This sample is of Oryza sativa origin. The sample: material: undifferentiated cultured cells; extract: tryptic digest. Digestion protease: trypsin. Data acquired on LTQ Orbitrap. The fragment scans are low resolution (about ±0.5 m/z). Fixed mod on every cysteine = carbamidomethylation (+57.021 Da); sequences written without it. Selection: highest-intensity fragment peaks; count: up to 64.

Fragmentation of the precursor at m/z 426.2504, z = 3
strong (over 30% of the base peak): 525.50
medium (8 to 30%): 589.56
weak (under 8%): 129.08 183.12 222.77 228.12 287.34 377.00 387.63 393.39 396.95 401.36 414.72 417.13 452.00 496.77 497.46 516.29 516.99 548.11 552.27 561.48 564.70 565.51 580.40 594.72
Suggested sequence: VKFTVEELRR
Certainty: 99%
PTMs: none
Calculated mass: 1275.7299 Da
Matched intensity: 74%
Cleavages seen: 4 of 9
Stretches of unproven order: T4-E7, L8-R10
Peak assignments:
y3(2+) 222.77
y7(2+) 452.00
y8-18(2+) 516.29
y8(2+) 525.50
y9(2+) 589.56